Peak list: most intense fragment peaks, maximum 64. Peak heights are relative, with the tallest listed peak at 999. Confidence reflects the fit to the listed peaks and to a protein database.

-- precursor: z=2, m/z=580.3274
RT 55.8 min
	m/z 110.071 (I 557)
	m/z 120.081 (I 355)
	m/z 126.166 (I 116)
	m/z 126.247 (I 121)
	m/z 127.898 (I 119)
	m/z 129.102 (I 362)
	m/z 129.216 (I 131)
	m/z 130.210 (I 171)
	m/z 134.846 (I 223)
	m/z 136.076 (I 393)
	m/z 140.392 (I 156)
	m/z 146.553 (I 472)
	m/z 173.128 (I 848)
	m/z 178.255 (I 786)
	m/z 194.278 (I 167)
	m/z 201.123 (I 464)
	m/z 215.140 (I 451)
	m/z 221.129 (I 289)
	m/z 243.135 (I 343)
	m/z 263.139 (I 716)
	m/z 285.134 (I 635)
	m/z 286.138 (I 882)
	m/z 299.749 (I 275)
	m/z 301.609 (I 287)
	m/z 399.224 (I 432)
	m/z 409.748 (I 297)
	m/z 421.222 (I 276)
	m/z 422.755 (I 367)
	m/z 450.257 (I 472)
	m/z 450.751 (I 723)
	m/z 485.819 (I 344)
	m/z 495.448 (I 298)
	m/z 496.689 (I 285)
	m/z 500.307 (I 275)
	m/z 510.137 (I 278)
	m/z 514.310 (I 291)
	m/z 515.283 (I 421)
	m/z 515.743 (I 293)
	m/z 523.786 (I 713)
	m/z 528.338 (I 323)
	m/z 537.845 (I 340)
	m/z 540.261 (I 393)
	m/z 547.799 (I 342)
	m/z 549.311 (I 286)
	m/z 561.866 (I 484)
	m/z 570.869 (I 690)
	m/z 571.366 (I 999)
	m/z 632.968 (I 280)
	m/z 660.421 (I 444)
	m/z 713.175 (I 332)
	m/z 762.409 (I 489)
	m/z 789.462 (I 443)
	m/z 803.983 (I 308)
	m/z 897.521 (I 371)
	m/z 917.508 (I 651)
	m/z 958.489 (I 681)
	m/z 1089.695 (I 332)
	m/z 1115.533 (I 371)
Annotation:
- 263.139: y(2) +PF
- 660.421: y(5) +KRL
- 789.462: y(6) +E
- 523.786: y(8)^2+ +EQ
- 243.135: b(2) +LE
- 897.521: b(7)
- 450.257: y(7)-H2O^2+
- 450.751: y(7)-NH3^2+
- 215.140: a(2)
- 120.081: imm F
Peptide call: LEQEKRLPF
Confidence: 99%
Modified residues: none; Formula: C53H86N14O15; Error: +0.5 ppm; Cleavages seen: 5 of 8; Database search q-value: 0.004; Protein's organism: Homo sapiens; Observed mass: 1158.640 Da; Order not shown by the fragments: K5-L7, P8-F9

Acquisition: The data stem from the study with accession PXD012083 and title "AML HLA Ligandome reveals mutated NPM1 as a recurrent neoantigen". The sample was sourced from Homo sapiens. Cell lysis, HLA class I capture with W6/32 or HLA-DR capture with L243 on Protein A Sepharose, acetic acid elution, MWCO filtration, C18 StageTip desalting; nanoLC-MS/MS on in-house C18 columns, Orbitrap Elite (patients) or Fusion Lumos (cell lines). Conditions of this sample: clinical group: acute myeloid leukemia; extract: HLA-bound peptides (immunoprecipitation). The workflow contained no protease digestion step. Fragmentation by HCD.